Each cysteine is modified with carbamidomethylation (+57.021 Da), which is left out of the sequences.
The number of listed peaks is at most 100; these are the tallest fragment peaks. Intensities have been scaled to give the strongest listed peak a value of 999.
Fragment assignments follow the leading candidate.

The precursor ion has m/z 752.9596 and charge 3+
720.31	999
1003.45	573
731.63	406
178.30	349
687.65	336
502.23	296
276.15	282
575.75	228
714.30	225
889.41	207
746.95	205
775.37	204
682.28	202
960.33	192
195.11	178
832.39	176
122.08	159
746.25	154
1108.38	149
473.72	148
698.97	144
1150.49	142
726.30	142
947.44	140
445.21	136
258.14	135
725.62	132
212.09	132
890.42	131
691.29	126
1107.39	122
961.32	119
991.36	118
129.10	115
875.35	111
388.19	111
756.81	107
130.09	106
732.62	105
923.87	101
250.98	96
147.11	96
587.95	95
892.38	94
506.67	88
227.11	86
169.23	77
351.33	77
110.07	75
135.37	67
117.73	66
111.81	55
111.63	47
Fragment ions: none
Rank 1: not identified

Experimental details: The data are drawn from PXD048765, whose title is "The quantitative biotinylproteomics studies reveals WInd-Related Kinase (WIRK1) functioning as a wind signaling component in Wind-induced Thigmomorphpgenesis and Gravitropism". Sample source (organism): Arabidopsis thaliana. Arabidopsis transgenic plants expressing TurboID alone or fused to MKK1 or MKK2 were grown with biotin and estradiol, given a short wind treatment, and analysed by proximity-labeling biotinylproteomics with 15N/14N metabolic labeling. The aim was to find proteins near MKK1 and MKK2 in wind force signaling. Experimental condition: material: aerial parts; treatment: wind 4 m/s for 5 min; genotype: MKK1-TurboID transgenic. Instrument | Orbitrap Fusion Lumos.